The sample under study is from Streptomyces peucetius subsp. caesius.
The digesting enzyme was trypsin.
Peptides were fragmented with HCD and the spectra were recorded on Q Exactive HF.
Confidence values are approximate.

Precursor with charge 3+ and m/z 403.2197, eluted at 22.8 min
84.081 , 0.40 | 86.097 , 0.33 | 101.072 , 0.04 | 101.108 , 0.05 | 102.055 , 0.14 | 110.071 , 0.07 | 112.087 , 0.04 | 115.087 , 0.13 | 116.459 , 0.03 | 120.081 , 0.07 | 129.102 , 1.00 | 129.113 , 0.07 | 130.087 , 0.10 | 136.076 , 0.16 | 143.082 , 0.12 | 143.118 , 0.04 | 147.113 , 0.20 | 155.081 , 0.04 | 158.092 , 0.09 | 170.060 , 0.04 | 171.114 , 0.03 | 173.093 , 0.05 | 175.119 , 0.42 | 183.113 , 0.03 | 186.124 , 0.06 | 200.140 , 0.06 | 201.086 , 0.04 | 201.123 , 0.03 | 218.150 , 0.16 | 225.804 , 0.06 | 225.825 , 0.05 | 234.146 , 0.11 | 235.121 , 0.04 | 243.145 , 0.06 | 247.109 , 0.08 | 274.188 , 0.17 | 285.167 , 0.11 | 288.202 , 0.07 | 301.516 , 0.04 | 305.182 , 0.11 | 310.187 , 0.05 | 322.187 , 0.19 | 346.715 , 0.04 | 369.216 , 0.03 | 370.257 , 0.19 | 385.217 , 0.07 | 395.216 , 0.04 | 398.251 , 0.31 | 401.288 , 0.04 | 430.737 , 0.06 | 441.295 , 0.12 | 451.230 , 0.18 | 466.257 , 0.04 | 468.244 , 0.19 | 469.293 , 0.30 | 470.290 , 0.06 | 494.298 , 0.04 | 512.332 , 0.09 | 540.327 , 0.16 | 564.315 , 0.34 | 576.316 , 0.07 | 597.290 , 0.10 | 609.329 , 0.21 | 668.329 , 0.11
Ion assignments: Imm-K-17 (84.08); Imm-L/I (86.10); Imm-K (101.11); Imm-E (102.06); Imm-R-17 (112.09); y1-18 (129.10); a1 (129.11); y1-17 (130.09); Imm-Y (136.08); y1 (147.11); y2-18 (200.14); y2-17 (201.12); y2 (218.15); b3 (285.17); y3 (305.18); a4 (370.26); b4 (398.25); a5 (441.30); y4 (468.24); b5 (469.29); a6 (512.33); b6 (540.33); y5 (597.29); y6 (668.33)
First choice: RAGIAAAEYSAK (firm)
Elemental formula: C52H86N16O17; Monoisotopic mass: 1206.6357 Da; Share of listed intensity explained: 57%; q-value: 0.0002; Protein's organism: Streptomyces peucetius